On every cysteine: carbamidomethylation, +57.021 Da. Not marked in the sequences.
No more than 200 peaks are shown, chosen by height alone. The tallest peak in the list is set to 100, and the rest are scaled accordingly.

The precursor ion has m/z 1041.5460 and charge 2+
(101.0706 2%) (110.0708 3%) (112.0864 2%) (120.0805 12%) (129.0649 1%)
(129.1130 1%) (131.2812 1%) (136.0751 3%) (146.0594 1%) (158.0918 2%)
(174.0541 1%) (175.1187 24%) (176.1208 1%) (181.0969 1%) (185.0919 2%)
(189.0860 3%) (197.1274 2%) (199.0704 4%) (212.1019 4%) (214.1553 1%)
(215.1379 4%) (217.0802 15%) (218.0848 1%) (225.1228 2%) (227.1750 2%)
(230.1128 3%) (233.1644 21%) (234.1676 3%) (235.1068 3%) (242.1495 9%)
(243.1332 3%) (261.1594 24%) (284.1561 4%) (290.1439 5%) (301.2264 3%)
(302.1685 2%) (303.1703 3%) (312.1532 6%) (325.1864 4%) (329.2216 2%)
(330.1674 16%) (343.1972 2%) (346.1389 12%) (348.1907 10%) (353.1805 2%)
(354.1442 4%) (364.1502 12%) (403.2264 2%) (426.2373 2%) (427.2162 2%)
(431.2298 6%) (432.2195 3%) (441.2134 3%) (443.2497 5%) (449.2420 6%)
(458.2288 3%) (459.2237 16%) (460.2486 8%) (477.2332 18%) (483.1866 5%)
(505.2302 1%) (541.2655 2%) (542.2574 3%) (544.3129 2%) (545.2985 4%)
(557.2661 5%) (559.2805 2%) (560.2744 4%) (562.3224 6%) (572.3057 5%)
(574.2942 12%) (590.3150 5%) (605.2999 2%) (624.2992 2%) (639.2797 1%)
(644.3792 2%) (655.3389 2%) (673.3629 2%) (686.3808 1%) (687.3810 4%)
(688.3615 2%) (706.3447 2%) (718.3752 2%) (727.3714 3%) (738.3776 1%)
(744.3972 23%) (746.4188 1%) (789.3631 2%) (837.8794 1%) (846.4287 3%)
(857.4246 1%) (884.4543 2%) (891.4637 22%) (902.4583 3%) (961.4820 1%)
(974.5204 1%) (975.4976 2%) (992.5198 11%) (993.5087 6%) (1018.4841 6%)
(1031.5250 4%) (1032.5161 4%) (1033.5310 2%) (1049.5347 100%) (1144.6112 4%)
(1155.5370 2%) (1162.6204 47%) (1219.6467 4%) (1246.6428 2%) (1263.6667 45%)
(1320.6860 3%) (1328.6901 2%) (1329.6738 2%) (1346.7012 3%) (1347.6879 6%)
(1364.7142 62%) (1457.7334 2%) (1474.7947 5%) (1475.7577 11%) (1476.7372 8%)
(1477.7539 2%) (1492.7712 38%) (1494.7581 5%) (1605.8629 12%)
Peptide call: LFSEIQTTLGTFGLNGLDR
P(correct): 0.99
Formula: C93H148N24O30
Calculated monoisotopic mass: 2081.0793 Da
Precursor error: -0.9 ppm
Share of listed intensity explained: 81%
Order taken from the database: L1-F2
Fragment assignments:
imm Q	101.0706
imm R-NH3	112.0864
imm F	120.0805
imm R	129.1130
y1-NH3	158.0918
y1	175.1187
y1 iso1	176.1208
internal SE-CO	189.0860
internal TL-H2O	197.1274
internal SE-H2O	199.0704
internal QT-H2O	212.1019
internal IQ-CO	214.1553
internal TL	215.1379
internal SE	217.0802
internal SE iso1	218.0848
internal EI-H2O	225.1228
internal QT	230.1128
a2	233.1644
a2 iso1	234.1676
internal FS	235.1068
internal IQ	242.1495
internal EI	243.1332
b2	261.1594
y2	290.1439
internal SEI-H2O	312.1532
internal IQT-H2O	325.1864
internal SEI	330.1674
internal IQT	343.1972
internal FSE-H2O	346.1389
b3	348.1907
internal FSE	364.1502
y3	403.2264
a4	449.2420
b4-H2O	459.2237
y4	460.2486
b4	477.2332
y5-NH3	557.2661
a5	562.3224
b5-H2O	572.3057
y5	574.2942
b5	590.3150
y6	687.3810
b6	718.3752
y7-NH3	727.3714
y14-NH3 2+	738.3776
y7	744.3972
y8	891.4637
b8-H2O	902.4583
y9	992.5198
y10-H2O	1031.5250
y10	1049.5347
y11-H2O	1144.6112
y11	1162.6204
y12-NH3	1246.6428
y12	1263.6667
b12-H2O	1320.6860
y13-H2O	1346.7012
y13-NH3	1347.6879
y13	1364.7142
y14-NH3	1475.7577
y14	1492.7712
y15	1605.8629

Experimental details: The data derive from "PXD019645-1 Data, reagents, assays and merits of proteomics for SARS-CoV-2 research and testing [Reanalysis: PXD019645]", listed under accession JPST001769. Proteolytic enzyme: trypsin. Instrument for these spectra: Orbitrap Fusion Lumos.